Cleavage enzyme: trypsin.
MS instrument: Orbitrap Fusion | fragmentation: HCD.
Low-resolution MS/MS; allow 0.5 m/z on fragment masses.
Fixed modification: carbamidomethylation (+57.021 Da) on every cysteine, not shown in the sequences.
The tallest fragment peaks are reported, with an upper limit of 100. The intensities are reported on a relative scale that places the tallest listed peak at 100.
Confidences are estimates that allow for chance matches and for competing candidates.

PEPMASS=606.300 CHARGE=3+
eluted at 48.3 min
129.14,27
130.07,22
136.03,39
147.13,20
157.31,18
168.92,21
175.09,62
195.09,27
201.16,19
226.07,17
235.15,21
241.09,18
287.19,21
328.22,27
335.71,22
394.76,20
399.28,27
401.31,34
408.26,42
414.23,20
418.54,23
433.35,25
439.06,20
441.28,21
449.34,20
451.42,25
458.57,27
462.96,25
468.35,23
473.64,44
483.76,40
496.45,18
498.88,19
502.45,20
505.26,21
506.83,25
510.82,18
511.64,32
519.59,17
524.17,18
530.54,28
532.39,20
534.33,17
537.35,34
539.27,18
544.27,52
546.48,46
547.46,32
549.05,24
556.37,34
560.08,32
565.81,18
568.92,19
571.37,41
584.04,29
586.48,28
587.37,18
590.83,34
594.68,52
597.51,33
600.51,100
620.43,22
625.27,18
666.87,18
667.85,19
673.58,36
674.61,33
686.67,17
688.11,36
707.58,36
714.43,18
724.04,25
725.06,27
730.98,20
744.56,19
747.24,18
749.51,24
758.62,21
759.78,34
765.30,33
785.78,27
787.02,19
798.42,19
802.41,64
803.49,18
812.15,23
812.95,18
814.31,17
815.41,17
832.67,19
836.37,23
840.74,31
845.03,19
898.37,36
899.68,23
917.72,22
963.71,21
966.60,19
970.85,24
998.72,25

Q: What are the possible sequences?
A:
#1 HGYLDGDGTVEEALGRK (confidence 99%)

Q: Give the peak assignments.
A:
m/z 129.14: y1-H2O
m/z 136.03: Imm-Y
m/z 147.13: y1
m/z 195.09: b2
m/z 408.26: b8^2+
m/z 451.42: y8^2+
m/z 530.54: y10^2+
m/z 544.27: y5
m/z 600.51: p-H2O^3+
m/z 673.58: y6
m/z 802.41: y7
m/z 803.49: y7 M+1
m/z 812.15: y15^2+
m/z 840.74: y16^2+

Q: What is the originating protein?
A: Alpha-ketoglutarate permease (KEC54_26795, A0AAX3WE63), residues 429 to 445; number of other genes with the same peptide: 2.